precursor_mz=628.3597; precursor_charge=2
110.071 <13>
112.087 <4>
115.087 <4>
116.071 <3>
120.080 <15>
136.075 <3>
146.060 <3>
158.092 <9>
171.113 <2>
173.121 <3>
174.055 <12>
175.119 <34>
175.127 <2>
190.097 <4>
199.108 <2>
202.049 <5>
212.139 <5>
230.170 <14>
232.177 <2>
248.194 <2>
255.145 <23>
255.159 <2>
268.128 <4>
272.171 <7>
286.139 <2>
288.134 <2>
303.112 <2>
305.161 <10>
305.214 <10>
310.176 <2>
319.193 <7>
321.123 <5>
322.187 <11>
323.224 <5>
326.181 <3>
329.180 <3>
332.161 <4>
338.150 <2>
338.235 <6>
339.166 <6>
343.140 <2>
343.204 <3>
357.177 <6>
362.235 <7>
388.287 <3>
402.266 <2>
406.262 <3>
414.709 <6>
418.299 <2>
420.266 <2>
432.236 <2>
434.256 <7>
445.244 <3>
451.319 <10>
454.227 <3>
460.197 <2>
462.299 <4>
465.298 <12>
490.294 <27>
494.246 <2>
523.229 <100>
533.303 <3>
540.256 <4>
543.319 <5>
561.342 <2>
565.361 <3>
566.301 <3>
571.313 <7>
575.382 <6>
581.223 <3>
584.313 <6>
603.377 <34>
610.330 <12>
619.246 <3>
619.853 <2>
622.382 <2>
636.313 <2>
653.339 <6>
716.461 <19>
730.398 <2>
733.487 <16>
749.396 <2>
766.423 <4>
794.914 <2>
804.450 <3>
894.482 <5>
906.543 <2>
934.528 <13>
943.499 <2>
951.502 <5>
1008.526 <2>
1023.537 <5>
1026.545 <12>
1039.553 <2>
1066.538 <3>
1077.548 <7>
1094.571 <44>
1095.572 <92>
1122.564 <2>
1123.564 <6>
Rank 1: (tmtpro)-GQILW(diox)FR - 90%
Formula: C53[13C]7H91N13[15N]2O14
Matched intensity: 40%
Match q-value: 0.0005
Neutral mass: 1254.705 Da
Stretches of unproven order: none
Interpreted peaks:
mz,ion
175.12,y1
322.19,y2
540.26,y3
653.34,y4
766.42,y5
894.48,y6
362.24,b1
490.29,b2
603.38,b3
716.46,b4
934.53,b5
158.09,y1-17
305.16,y2-17
523.23,y3-17
636.31,y4-17
749.40,y5-17
462.30,a2
575.38,a3
445.24,int ILW(diox)
112.09,imm R-17
120.08,imm F
305.21,whole tag

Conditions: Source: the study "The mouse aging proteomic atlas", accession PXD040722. The origin of the sample is Mus musculus. Conditions of this sample: strain: C57BL/6J; genotype: wild type; mixed in run: ages 6, 15, 24 and 30 months. The protease here was trypsin. The data come from Orbitrap Fusion Lumos.